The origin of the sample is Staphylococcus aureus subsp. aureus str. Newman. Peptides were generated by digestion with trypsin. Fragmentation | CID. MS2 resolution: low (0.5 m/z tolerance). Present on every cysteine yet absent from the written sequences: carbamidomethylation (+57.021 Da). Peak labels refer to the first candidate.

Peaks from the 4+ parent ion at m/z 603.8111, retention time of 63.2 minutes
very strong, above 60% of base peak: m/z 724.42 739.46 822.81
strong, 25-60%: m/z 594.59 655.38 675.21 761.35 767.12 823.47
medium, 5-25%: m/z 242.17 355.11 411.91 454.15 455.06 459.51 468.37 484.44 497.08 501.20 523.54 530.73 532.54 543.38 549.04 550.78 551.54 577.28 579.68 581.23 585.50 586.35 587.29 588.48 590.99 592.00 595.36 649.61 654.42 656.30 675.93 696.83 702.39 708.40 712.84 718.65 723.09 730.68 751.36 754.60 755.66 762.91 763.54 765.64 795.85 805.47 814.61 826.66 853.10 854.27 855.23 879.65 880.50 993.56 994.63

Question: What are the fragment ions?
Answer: y_3 355.11, b_7^2+ 411.91, b_8^2+ 468.37, y_4 484.44, b_9^2+ 532.54, y_6 655.38, y_6 isotope 656.30, y_12^2+ 675.21, b_6 708.40, y_19^3+ or b_19^3+ 724.42, y_13^2+ 739.46, y_7-17 751.36, b_13^2+ 765.64, y_14^2+ 795.85, b_7-17 805.47, b_14^2+ 822.81, y_15^2+ 853.10, b_15^2+ 879.65

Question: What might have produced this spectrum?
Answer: LQSHIENLQNR[+10.0083]GEDIGNEISK[+8.0142]
Probability: 99%